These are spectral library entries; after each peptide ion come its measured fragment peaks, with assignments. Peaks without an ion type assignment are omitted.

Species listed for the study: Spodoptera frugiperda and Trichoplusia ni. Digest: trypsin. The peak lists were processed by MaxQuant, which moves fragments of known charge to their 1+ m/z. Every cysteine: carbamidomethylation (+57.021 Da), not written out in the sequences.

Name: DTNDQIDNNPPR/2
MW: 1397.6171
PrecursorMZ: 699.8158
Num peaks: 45
112.0868 2 Imm-R-NH3
157.1085 2 y1-H2O
158.0923 3 y1-NH3
175.1190 32 y1
189.0870 26 a2
198.0874 3 internal TN-H2O
199.0712 16 b2-H2O
202.0830 4 internal ND-CO
212.1028 2 internal NP
216.0980 6 internal TN
217.0819 22 b2
230.0772 13 internal ND
244.0930 9 internal DQ
255.1453 4 y2-NH3
272.1716 23 y2
313.1143 9 b3-H2O
314.0959 4 b3-NH3
331.1239 7 b3
351.2134 8 y3-H2O
352.1972 18 y3-NH3
358.1345 12 internal NDQ
369.2243 100 y3
428.1405 8 b4-H2O
429.1243 3 b4-NH3
446.1513 17 b4
466.2421 4 y4-NH3
483.2678 14 y4
556.2016 3 b5-H2O
557.1852 7 b5-NH3
574.2104 6 b5
580.2833 2 y5-NH3
597.3099 39 y5
670.2723 2 b6-NH3
687.2960 2 b6
694.3252 2 y6-H2O
695.3113 6 y6-NH3
712.3363 85 y6
825.4207 60 y7
935.4664 5 y8-H2O
936.4551 15 y8-NH3
953.4801 27 y8
1051.4746 3 y9-NH3
1068.5050 25 y9
1165.5326 3 y10-NH3
1182.5488 9 y10
Confidence in the match: secure, 99%

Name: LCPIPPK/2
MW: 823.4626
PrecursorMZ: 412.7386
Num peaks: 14
129.1025 17 y1-H2O
130.0866 7 y1-NH3
133.0432 4 Imm-C(cam)
147.1129 12 y1
226.1550 4 y2-H2O
244.1658 23 y2
246.1274 6 a2
274.1223 9 b2
323.2084 5 y3-H2O
341.2186 100 y3
371.1750 4 b3
454.3018 2 y4
551.3574 5 y5
694.3621 2 y6-NH3
Confidence in the match: probable, 95%

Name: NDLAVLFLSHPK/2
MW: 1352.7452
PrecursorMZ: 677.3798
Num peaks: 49
110.0717 35 Imm-H
120.0810 6 Imm-F
129.1025 9 y1-H2O
130.0865 3 y1-NH3
143.1180 8 internal AV-CO
147.1129 8 y1
157.1337 4 internal LA-CO
171.1130 10 internal AV
183.1131 3 internal LS-H2O
185.1288 9 internal LA
185.1649 6 internal VL-CO
197.1038 7 internal SH-CO
201.1236 8 internal LS
202.0824 23 a2
207.0885 2 internal SH-H2O
212.0667 5 b2-H2O
213.0509 5 b2-NH3
213.1598 5 internal VL
225.0986 10 internal SH
226.1550 7 y2-H2O
229.1184 8 internal DL
230.0773 93 b2
235.1195 9 internal HP
244.1658 39 y2
284.1967 10 internal LAV
300.1555 10 internal DLA
315.1668 13 a3
325.1511 8 b3-H2O
326.1338 14 b3-NH3
338.1822 7 internal LSH
343.1614 100 b3
360.2288 4 internal VLF
363.2141 8 y3-H2O
381.2245 19 y3
396.1887 3 b4-H2O
397.1695 10 b4-NH3
399.2239 4 internal DLAV
414.1985 38 b4
431.2657 4 internal AVLF
468.2549 20 y4
485.2521 11 internal FLSH
496.2395 4 b5-NH3
513.2665 8 b5
581.3394 17 y5
728.4092 35 y6
841.4937 41 y7
940.5619 28 y8
1011.5989 26 y9
1124.6860 5 y10
Confidence in the match: secure, 99%

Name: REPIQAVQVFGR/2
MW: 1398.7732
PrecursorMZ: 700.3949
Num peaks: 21
112.0872 2 Imm-R-NH3
120.0809 3 Imm-F
157.1084 4 y1-H2O
158.0923 2 y1-NH3
175.1190 7 y1
215.1139 2 y2-NH3
232.1401 1 y2
269.1242 4 b2-NH3
286.1509 6 b2
362.1823 2 y3-NH3
379.2081 1 y3
695.3832 4 b6
776.4417 2 y7
794.4513 3 b7
904.4976 2 y8
922.5157 4 b8
993.5856 2 a9
1021.5786 2 b9
1114.6362 11 y10
1243.6768 4 y11
1399.7777 100 prec
Confidence in the match: secure, 99%

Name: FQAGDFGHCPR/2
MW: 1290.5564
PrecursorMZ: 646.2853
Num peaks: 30
110.0716 18 Imm-H
112.0870 2 Imm-R-NH3
120.0810 100 Imm-F
129.0661 2 internal AG
158.0920 2 y1-NH3
172.1076 2 internal QA-CO
175.1191 18 y1
200.1025 3 internal QA
244.0927 3 internal AGD
248.1391 3 a2
259.1081 17 b2-NH3
272.1721 17 y2
276.1341 37 b2
298.0981 3 internal HC
313.6443 2 y5²⁺
347.1736 4 b3
415.1744 3 y3-NH3
432.2024 16 y3
473.1991 5 y8²⁺
502.1890 3 b5-NH3
563.7451 6 y10-H2O²⁺
569.2634 12 y4
626.2823 17 y5
756.3273 2 y6-NH3
773.3515 52 y6
888.3728 7 y7
945.3976 25 y8
999.4068 2 y9-NH3
1016.4359 71 y9
1127.4713 15 y10-NH3
Confidence in the match: secure, 99%

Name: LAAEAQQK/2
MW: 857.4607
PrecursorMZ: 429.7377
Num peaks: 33
115.0871 9 internal AA-CO
129.1025 21 y1-H2O
130.0861 5 y1-NH3
143.0817 9 internal AA
147.1129 12 y1
157.1338 100 a2
173.0923 15 internal AE-CO
183.0766 2 internal AE-H2O
185.1287 72 b2
200.1032 15 internal AQ
201.0872 20 internal AE
256.1656 6 b3
257.1244 7 internal QQ
257.1609 15 y2-H2O
258.1452 24 y2-NH3
272.1240 15 internal AAE
275.1716 23 y2
311.1352 11 internal EAQ-H2O
328.1617 7 internal AQQ
329.1455 5 internal EAQ
343.1613 7 internal AAEA
385.2213 13 y3-H2O
386.2037 16 y3-NH3
400.1834 7 internal AEAQ
403.2309 6 y3
457.2408 5 y4-NH3
474.2679 47 y4
585.2977 8 y5-H2O
603.3109 20 y5
657.3217 7 y6-NH3
674.3469 70 y6
728.3589 2 y7-NH3
745.3832 47 y7
Confidence in the match: secure, 99%